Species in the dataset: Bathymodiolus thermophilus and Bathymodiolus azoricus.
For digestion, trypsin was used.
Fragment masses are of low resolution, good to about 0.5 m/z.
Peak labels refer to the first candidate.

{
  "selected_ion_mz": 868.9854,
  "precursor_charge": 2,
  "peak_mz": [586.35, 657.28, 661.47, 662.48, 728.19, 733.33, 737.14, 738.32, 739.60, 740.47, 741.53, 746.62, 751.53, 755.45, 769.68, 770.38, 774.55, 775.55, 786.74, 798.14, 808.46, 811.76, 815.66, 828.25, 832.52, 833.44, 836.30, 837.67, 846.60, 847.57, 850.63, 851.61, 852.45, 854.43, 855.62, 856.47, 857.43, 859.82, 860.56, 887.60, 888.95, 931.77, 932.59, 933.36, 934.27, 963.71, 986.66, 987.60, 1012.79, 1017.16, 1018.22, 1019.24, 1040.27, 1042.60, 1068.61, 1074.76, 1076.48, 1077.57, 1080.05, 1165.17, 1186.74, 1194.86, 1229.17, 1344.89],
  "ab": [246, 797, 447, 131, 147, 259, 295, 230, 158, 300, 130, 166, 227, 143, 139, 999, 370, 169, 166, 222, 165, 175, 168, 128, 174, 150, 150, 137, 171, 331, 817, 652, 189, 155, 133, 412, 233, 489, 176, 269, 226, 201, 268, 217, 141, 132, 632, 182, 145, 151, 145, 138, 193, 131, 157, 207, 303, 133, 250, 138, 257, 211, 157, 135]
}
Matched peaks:
661.47 → y6
774.55 → y7 +L
887.60 → y8 +L
986.66 → y9 +V
1186.74 → y11 +SI
1344.89 → y13 +GT
746.62 → y14^2 +F
751.53 → b7
733.33 → b7-H2O
832.52 → b8-H2O
859.82 → precursor-H2O^2
662.48 → y6 M+1
775.55 → y7 M+1
987.60 → y9 M+1
Putative peptide: NMFGTSIVLLNTIVSK
Certainty: 99%
Lower-ranked matches: none in contention
Formula: C78H133N19O23S
Monoisotopic mass: 1735.9542 Da
Error: +1.2 ppm
Intensity explained: 25%
Cleavages seen: 7 of 15
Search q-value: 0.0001
Neutral mass: 1735.956 Da